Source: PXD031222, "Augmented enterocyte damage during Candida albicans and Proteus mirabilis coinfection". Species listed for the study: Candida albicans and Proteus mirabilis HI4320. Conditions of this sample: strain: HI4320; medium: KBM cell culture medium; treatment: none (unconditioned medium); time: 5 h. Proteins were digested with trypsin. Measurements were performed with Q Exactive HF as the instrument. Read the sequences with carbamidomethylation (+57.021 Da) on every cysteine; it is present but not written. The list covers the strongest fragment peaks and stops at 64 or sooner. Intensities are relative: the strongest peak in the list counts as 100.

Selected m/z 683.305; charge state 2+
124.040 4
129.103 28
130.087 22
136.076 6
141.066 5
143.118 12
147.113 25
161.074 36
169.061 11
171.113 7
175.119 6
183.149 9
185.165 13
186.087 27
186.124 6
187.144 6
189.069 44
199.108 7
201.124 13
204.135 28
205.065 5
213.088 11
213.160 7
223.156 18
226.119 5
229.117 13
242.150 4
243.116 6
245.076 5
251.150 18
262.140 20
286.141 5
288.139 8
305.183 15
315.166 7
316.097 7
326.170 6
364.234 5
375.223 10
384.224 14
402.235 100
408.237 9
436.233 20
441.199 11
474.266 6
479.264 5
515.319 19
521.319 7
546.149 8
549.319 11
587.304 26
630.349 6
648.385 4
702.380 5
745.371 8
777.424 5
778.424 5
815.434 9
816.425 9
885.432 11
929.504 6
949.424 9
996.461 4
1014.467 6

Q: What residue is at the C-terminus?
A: K (lysine).

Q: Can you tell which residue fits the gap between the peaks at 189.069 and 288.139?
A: Observed difference: 99.070. Matching residue: valine (V). Residue mass: 99.068.

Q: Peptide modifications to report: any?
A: Yes, the peptide bears oxidation on M6.

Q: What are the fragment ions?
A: y1 (147.113), y2 (204.135), y3 (305.183), y4 (402.235), y5 (515.319), y6 (630.349), y7 (745.371), y9 (949.424), b2 (189.069), b3 (288.139), y1-H2O (129.103), y1-NH3 (130.087), y2-H2O (186.124), y4-H2O (384.224), y9-CH4SO (885.432), a2 (161.074), internal PT-CO (171.113), internal PT (199.108), internal VE-CO (201.124), internal GM(+15.99) (205.065), internal VE (229.117), internal VEG (286.141), internal DLP (326.170), internal DDLP (441.199)

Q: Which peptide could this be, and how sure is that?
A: GMVEGM(+15.99)DDLPTGK (prob. 99%)
Looks chimeric with: GQIHIVEPDLDK (2+), giving b2 (186.087), y2 (262.140), y3 (375.223), b4 (436.233), b5 (549.319), y5 (587.304), b6 (648.385), b7 (777.424)